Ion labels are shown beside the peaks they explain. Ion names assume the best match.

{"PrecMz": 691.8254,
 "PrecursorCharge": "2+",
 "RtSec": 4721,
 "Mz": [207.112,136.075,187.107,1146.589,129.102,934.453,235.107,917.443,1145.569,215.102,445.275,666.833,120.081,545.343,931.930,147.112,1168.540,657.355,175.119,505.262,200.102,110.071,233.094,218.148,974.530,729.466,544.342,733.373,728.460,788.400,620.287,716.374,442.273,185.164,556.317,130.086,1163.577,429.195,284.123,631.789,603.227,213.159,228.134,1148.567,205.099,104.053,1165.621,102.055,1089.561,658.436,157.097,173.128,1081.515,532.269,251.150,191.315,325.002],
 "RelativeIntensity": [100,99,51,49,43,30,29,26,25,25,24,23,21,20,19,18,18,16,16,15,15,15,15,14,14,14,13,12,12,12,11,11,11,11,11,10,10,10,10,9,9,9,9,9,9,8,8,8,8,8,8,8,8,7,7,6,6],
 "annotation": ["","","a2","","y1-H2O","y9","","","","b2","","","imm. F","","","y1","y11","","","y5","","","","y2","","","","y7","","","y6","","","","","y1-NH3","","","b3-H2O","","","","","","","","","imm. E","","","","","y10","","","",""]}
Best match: DVSFSNLN[+0.9840]GETAK
Confidence: 99%
Alternatives: n/a
Mods: deamidation on N8; Elemental formula: C58H91N15O24; Theoretical neutral mass: 1381.6361 Da; Precursor mass error: +0.1 ppm; Share of listed intensity explained: 28%; Backbone bonds with an ion: 8 of 12; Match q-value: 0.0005; Organism: Bacillus atrophaeus; Order not fixed by the main ion series: D1-V2, S5-N6, G9-T11

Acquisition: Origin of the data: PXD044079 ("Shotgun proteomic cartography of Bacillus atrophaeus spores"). Sample source (organism): Bacillus atrophaeus ATCC 9372. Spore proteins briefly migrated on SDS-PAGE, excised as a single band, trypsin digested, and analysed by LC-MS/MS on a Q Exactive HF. Sample conditions: strain: ATCC 9372; material: spores; extract: SDS-PAGE single band, trypsin digest. Proteins were digested with trypsin. The instrument used was Q Exactive HF.